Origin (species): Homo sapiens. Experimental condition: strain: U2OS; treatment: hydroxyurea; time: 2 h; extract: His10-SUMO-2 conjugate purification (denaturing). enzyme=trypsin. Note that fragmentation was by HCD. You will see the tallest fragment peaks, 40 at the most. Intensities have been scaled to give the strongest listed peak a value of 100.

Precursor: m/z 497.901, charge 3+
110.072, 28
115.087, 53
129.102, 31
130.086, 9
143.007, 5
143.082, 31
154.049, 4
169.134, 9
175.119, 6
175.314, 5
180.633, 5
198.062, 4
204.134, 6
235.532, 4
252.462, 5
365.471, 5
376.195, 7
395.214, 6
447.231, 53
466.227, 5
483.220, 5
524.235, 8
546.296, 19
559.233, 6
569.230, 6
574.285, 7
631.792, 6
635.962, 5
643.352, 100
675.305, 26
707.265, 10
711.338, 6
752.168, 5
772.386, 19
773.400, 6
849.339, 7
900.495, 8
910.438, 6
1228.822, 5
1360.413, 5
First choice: AASDSC(+57.02)KEPVANSR
Confidence: 0.99
Molecular formula: C58H98N20O24S
Bonds covered: 10 of 13
Precursor neutral mass: 1490.681 Da
Order not shown by the fragments: S5-C6, N12-S13
Peak assignments: 175.119: y1, 376.195: y3, 447.231: y4, 546.296: y5, 643.352: y6, 772.386: y7, 900.495: y8, 574.285: y10 2+, 631.792: y11 2+, 675.305: y12 2+, 143.082: b2, 849.339: b8, 115.087: a2